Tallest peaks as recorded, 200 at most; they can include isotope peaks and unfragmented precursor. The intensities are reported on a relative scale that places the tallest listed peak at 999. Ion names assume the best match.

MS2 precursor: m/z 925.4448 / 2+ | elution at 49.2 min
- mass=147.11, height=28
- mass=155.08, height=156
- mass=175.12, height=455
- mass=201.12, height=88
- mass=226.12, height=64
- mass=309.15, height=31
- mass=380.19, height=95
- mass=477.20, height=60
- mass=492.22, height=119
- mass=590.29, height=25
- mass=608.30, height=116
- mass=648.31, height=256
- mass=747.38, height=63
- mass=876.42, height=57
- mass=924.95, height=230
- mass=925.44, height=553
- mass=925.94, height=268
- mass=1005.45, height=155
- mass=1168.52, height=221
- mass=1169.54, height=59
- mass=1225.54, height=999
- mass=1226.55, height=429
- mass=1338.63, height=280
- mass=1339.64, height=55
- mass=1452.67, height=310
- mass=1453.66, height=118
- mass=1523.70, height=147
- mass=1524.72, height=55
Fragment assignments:
mz,ion
175.12,y1 +R
492.22,y4 +AMD
648.31,y6 +GV
747.38,y7 +V
876.42,y8 +E
1005.45,y9 +E
1168.52,y10 +Y
1225.54,y11 +G
1338.63,y12 +L
1452.67,y13 +N
1523.70,y14 +A
155.08,b2 +GP
226.12,b3 +A
309.15,b4-H2O
380.19,b5-H2O
608.30,b7-NH3
1226.55,y11 13C
1339.64,y12 13C
1453.66,y13 13C
1524.72,y14 13C
Candidate: GPATANLGYEEVGVAMDR [99%]
Formula: C78H124N22O28S | Monoisotopic mass: 1848.8676 Da | Error: +4.0 ppm | Share of listed intensity explained: 76% | Bond coverage: 13 of 17 | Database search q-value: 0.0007 | Neutral mass: 1848.875 Da | Residues whose order the peaks leave open: G1-P2, G13-V14, A15-D17

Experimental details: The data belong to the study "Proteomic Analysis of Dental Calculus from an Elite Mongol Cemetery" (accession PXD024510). Sample conditions: organism: Homo sapiens; material: dental calculus (archaeological); extract: SP3 protein extraction, trypsin digest. Peptides were produced with trypsin as the protease. Spectra from Q Exactive.